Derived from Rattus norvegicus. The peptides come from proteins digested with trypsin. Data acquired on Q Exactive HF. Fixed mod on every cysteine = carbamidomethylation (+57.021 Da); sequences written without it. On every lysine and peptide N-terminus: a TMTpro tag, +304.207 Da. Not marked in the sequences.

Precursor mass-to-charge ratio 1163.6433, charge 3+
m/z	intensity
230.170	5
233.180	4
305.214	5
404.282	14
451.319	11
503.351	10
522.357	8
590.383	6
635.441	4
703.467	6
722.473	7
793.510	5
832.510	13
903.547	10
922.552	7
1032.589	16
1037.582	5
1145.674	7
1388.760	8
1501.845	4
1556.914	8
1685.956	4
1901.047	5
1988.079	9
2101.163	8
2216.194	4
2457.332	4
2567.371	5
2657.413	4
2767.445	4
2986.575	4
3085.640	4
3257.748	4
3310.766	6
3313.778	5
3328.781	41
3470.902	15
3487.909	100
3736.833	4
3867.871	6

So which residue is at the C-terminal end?
Lysine [K].

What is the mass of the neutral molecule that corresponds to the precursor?
Multiplying (m/z − 1.00728) by 3 gives a neutral mass of 3487.908 Da.

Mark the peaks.
tag ion = 305.214 | b(1) = 404.282 | y(1) = 451.319 | b(2) = 503.351 | y(2) = 522.357 | b(3) = 590.383 | y(3) = 635.441 | b(4) = 703.467 | y(4) = 722.473 | y(5) = 793.510 | b(5) = 832.510 | b(6) = 903.547 | y(6) = 922.552 | b(7) = 1032.589 | y(7) = 1037.582 | b(8) = 1145.674 | b(10) = 1388.760 | b(11) = 1501.845 | y(9) = 1556.914 | y(10) = 1685.956 | y(12) = 1901.047 | y(13) = 1988.079 | y(14) = 2101.163 | y(15) = 2216.194 | y(17) = 2457.332 | b(18) = 2567.371 | y(19) = 2657.413 | b(20) = 2767.445 | y(22) = 2986.575 | y(23) = 3085.640

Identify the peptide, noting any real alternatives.
VVSLEAELQDISSQESKDEASLAK, high, 99%